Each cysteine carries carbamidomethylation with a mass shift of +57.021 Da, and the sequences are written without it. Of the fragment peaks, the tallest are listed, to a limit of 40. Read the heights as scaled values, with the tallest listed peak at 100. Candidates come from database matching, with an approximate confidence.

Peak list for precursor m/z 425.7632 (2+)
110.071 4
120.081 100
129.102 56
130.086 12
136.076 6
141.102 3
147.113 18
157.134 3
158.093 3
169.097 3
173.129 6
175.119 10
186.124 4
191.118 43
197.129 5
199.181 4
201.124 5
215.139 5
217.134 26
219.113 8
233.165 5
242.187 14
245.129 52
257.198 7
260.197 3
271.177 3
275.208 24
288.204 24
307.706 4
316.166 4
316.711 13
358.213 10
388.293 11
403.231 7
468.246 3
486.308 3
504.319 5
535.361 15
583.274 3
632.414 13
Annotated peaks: 147.113 y1 +K, 275.208 y2 +K, 388.293 y3 +I, 535.361 y4 +F, 632.414 y5 +P, 316.711 y5²⁺, 219.113 b2 +FA, 316.166 b3 +P, 129.102 y1-H2O, 130.086 y1-NH3, 257.198 y2-H2O, 191.118 a2, 141.102 AP-CO internal, 169.097 AP internal, 217.134 PF-CO internal, 242.187 IK internal, 245.129 PF internal, 358.213 PFI internal, 486.308 PFIK internal, 120.081 imm(F)
Suggested sequence: FAPFIKK [99%]
Formula: C44H67N9O8 | Precursor error: +0.7 ppm | Intensity explained: 80% | Backbone bonds with an ion: 5 of 6 | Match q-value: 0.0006 | From protein: Probable D-serine dehydratase (dsdA, Q8RFX6) | Species: Fusobacterium nucleatum | Residues whose order the peaks leave open: F1-A2

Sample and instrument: Sample: Fusobacterium nucleatum subsp. nucleatum ATCC 23726. Recorded for this sample: strain: ATCC 23726; material: cells; genome: NZ_CP028109.1. Digestion: trypsin. Which instrument and fragmentation? Orbitrap Fusion and HCD.